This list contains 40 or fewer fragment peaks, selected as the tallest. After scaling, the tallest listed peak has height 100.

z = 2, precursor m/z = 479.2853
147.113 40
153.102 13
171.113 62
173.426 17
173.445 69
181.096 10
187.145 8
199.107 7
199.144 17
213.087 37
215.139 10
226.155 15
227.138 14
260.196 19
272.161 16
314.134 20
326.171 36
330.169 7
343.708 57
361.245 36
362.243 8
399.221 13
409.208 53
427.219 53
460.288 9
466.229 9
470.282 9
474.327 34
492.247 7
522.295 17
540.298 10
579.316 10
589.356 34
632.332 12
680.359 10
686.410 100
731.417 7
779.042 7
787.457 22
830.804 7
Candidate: GLTPDITIK, probability 99%
Monoisotopic mass: 956.5542 Da | Error: +1.9 ppm | Backbone bonds with an ion: 7 of 8 | Protein: ABC-type transport system,nitrate/sulfonate/taurine extracellular solute-binding protein (CD630_09990, Q18AJ9) | Residues: 144-152 | Protein's organism: Clostridioides difficile | Observed mass: 956.556 Da | Stretches of unproven order: G1-L2
Fragment assignments: 686.410: y6, 171.113: b2, 343.708: y6(2+), 427.219: int. LTPD, 147.113: y1, 213.087: int. PD, 361.245: y3, 326.171: int. PDI, 474.327: y4, 589.356: y5, 787.457: y7, 314.134: int. TPD, 260.196: y2, 272.161: b3, 153.102: b2-H2O, 579.316: b6-H2O, 215.139: int. LT, 680.359: b7-H2O, 181.096: int. TP-H2O, 470.282: precursor-H2O(2+), 466.229: b5-H2O, 187.145: int. LT-CO, 199.107: int. TP

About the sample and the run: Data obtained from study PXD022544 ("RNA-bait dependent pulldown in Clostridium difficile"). Source organism: Clostridioides difficile 630. The protein sample was treated with trypsin for digestion. Instrument = Orbitrap Fusion; fragmentation = HCD.